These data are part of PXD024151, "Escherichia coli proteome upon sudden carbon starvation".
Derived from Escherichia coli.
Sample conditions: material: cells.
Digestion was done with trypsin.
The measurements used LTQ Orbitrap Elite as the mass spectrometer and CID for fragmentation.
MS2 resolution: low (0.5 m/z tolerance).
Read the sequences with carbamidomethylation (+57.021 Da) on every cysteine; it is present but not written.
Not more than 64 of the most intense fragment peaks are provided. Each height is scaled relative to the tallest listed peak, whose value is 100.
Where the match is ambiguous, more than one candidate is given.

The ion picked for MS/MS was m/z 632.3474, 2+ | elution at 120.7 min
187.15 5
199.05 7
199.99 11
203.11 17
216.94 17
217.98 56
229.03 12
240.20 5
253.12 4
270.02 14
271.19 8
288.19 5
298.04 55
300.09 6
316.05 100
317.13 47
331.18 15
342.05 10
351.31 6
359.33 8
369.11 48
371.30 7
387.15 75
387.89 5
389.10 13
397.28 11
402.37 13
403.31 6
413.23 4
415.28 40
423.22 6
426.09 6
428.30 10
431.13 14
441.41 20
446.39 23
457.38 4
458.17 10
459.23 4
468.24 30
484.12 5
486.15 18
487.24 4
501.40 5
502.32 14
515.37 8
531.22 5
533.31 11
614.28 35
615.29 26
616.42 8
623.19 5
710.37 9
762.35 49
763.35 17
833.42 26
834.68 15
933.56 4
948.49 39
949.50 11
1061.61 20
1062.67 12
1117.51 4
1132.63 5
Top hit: MALDAFNVALAK - 0.99
Calculated mass: 1262.6693 Da | Matched intensity: 44% | Cleavages seen: 10 of 11 | Protein match: Probable zinc protease PqqL (pqqL, P31828) | Location: 779-790 | Observed mass: 1262.680 Da | Stretches of unproven order: F6-N7
Ion assignments:
187.15 5 ?
199.05 7 ?
199.99 11 y2-H2O
203.11 17 b2
216.94 17 ?
217.98 56 y2
229.03 12 ?
240.20 5 ?
253.12 4 ?
270.02 14 ?
271.19 8 ?
288.19 5 a3
298.04 55 b3-H2O
300.09 6 ?
316.05 100 b3
317.13 47 ?
331.18 15 y3
342.05 10 ?
351.31 6 ?
359.33 8 ?
369.11 48 ?
371.30 7 ?
387.15 75 ?
387.89 5 ?
389.10 13 ?
397.28 11 ?
402.37 13 y4
403.31 6 ?
413.23 4 b4-H2O
415.28 40 ?
423.22 6 ?
426.09 6 ?
428.30 10 ?
431.13 14 b4
441.41 20 ?
446.39 23 ?
457.38 4 ?
458.17 10 ?
459.23 4 ?
468.24 30 ?
484.12 5 b5-H2O
486.15 18 ?
487.24 4 ?
501.40 5 y5
502.32 14 b5
515.37 8 ?
531.22 5 y10 2+
533.31 11 ?
614.28 35 ?
615.29 26 ?
616.42 8 ?
623.19 5 p-H2O 2+
710.37 9 ?
762.35 49 y7
763.35 17 ?
833.42 26 y8
834.68 15 ?
933.56 4 b9
948.49 39 y9
949.50 11 y9 iso1
1061.61 20 y10
1062.67 12 y10 iso1
1117.51 4 b11
1132.63 5 y11